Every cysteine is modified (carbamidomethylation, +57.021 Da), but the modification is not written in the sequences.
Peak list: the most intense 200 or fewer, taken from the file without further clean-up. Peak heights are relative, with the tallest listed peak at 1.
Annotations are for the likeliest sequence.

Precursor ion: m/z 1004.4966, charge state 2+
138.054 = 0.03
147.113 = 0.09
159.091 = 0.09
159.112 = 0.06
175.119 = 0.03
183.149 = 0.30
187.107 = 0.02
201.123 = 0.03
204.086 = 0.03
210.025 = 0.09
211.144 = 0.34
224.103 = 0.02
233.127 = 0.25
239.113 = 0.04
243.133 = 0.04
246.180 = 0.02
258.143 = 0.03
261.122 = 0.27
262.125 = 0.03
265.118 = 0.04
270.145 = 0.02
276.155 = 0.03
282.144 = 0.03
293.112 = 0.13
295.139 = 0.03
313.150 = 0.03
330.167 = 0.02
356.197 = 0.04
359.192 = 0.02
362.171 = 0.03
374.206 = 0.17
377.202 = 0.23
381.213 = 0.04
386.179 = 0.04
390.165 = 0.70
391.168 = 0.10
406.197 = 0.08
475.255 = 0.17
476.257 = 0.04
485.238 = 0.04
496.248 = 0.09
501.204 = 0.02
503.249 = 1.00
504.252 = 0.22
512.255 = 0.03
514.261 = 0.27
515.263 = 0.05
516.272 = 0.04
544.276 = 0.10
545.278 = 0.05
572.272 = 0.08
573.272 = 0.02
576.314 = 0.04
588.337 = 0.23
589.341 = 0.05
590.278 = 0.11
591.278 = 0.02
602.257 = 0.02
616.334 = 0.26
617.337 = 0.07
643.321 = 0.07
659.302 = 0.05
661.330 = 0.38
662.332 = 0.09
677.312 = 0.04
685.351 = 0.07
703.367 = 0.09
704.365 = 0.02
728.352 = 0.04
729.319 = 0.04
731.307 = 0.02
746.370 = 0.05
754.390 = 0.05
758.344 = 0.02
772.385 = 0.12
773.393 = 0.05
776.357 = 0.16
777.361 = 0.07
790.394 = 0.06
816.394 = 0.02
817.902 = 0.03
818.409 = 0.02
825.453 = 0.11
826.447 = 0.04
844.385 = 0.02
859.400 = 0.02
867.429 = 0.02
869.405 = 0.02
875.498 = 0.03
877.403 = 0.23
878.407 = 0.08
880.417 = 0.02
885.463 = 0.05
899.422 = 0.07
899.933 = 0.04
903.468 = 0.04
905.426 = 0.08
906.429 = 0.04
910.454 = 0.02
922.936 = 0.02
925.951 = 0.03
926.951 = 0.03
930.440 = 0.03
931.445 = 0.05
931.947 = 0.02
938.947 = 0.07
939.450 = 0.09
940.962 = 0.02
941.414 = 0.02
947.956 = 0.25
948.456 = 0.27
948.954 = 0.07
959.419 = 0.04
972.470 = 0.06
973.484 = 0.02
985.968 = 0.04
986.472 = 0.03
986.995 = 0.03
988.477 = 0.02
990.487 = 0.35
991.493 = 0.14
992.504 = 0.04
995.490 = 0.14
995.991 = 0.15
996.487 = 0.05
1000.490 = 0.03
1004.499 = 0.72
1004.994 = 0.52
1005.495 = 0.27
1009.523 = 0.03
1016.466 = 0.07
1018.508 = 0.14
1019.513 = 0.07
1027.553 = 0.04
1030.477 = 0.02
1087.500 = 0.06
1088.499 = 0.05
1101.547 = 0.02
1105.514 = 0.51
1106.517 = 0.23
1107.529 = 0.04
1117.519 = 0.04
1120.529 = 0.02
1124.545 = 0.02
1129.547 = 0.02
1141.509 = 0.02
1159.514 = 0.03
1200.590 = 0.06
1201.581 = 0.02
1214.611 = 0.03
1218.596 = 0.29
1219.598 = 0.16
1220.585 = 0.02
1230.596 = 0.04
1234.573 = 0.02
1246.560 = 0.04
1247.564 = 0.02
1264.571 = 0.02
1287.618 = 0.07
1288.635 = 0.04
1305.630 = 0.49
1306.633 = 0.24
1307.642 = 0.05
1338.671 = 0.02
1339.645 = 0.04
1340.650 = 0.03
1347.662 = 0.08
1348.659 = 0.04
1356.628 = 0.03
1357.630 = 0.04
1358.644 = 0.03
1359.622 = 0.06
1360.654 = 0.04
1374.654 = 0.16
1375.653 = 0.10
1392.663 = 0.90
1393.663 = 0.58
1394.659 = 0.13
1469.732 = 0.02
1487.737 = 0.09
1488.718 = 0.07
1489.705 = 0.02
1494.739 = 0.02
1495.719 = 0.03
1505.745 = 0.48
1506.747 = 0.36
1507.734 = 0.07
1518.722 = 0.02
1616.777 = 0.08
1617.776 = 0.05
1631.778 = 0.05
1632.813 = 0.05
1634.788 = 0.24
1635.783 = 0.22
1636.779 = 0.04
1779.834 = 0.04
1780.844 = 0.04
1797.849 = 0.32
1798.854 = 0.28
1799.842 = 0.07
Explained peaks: 147.113 y1, 276.155 y2, 377.202 y3, 514.261 y4, 661.330 y5, 776.357 y6, 877.403 y7, 990.487 y8, 1105.514 y9, 1218.596 y10, 1305.630 y11, 1392.663 y12, 1505.745 y13, 1634.788 y14, 817.902 y14²⁺, 1797.849 y15, 899.422 y15²⁺, 947.956 y16²⁺, 211.144 b2, 374.206 b3, 503.249 b4, 616.334 b5, 703.367 b6, 790.394 b7, 1018.508 b9, 1347.662 b12, 1494.739 b13, 1631.778 b14, 816.394 b14²⁺, 931.445 b16²⁺, 258.143 y2-H2O, 359.192 y3-H2O, 496.248 y4-H2O, 643.321 y5-H2O, 758.344 y6-H2O, 859.400 y7-H2O, 972.470 y8-H2O, 1087.500 y9-H2O, 1200.590 y10-H2O, 1287.618 y11-H2O, 1374.654 y12-H2O, 1487.737 y13-H2O, 1488.718 y13-NH3, 1616.777 y14-H2O, 1779.834 y15-H2O, 938.947 y16-H2O²⁺, 939.450 y16-NH3²⁺, 356.197 b3-H2O, 485.238 b4-H2O, 685.351 b6-H2O, 772.385 b7-H2O, 885.463 b8-H2O, 1000.490 b9-H2O, 183.149 a2, 475.255 a4, 588.337 a5, 995.490 parent-H2O²⁺, 1004.499 parent²⁺, 201.123 int LS, 233.127 int PY-CO, 239.113 int HT, 243.133 int EL, 261.122 int PY, 265.118 int YE-CO, 293.112 int YE, 330.167 int ELS, 386.179 int FHT, 390.165 int PYE, 406.197 int YEL, 501.204 int TDFH, 590.278 int PYELS, 677.312 int PYELSS, 262.125 int PY 13C, 391.168 int PYE 13C, 476.257 a4 13C, 504.252 b4 13C, 515.263 y4 13C, 589.341 a5 13C, 591.278 int PYELS 13C, 617.337 b5 13C, 662.332 y5 13C, 704.365 b6 13C, 773.393 b7-H2O 13C, 777.361 y6 13C, 818.409 y14²⁺ 13C, 878.407 y7 13C, 931.947 b16²⁺ 13C, 948.456 y16²⁺ 13C, 948.954 y16²⁺ 13C2, 991.493 y8 13C, 992.504 y8 13C2, 995.991 parent-H2O²⁺ 13C, 996.487 parent-H2O²⁺ 13C2, 1004.994 parent²⁺ 13C, 1005.495 parent²⁺ 13C2, 1019.513 b9 13C, 1088.499 y9-H2O 13C, 1106.517 y9 13C, 1107.529 y9 13C2, 1219.598 y10 13C, 1306.633 y11 13C, 1307.642 y11 13C2, 1348.659 b12 13C, 1375.653 y12-H2O 13C, 1393.663 y12 13C, 1394.659 y12 13C2, 1506.747 y13 13C, 1617.776 y14-H2O 13C, 1635.783 y14 13C, 1636.779 y14 13C2, 1780.844 y15-H2O 13C, 1798.854 y15 13C
First choice: LPYELSSLDLTDFHTEK (confidence 99%)
PTMs: none | Error: -2.5 ppm | Matched intensity: 85% | Bonds covered: 16 of 16 | Source protein: Protein smoothened (smo, P91682) | Taxon: Drosophila melanogaster | Neutral mass: 2006.979 Da

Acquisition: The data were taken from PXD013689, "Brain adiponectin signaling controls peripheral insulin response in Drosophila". Origin (species): Drosophila melanogaster. Experimental condition: material: whole larvae lysate; extract: anti-Myc immunoprecipitation. The digest was prepared with trypsin. Instrument of acquisition: Q Exactive.